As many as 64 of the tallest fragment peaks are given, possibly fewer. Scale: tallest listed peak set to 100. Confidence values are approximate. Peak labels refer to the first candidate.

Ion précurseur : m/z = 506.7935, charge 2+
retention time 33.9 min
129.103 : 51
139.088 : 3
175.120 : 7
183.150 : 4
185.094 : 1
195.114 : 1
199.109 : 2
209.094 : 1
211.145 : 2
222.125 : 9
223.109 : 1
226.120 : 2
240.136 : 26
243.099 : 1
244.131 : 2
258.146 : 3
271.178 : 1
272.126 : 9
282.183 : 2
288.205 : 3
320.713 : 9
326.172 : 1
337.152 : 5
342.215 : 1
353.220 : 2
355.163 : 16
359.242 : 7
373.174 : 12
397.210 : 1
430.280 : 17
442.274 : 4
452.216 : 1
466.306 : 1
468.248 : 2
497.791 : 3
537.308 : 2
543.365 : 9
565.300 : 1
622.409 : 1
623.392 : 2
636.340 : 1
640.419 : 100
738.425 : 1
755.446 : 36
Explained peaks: 175.120 y1, 288.205 y2, 359.242 y3, 430.280 y4, 543.365 y5, 640.419 y6, 320.713 y6²⁺, 755.446 y7, 442.274 y8²⁺, 258.146 b2, 373.174 b3, 271.178 y2-NH3, 342.215 y3-NH3, 623.392 y6-NH3, 738.425 y7-NH3, 240.136 b2-H2O, 355.163 b3-H2O, 452.216 b4-H2O, 565.300 b5-H2O, 636.340 b6-H2O, 497.791 parent-H2O²⁺, 183.150 internal PL-CO, 211.145 internal PL, 244.131 internal KD, 282.183 internal PLA, 326.172 internal DPL, 353.220 internal PLAA, 397.210 internal DPLA, 466.306 internal PLAAL
Best match: EKDPLAALR
Estimated confidence: 0.99
Modified residues: none | Molecular formula: C44H77N13O14 | Error: +1.1 ppm | Matched intensity: 75% | Cleavages seen: 8 of 8 | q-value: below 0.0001 | Precursor neutral mass: 1011.572 Da | Order not shown by the fragments: none

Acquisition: Proteins were subjected to digestion with trypsin. Setup: Orbitrap Exploris 480, HCD.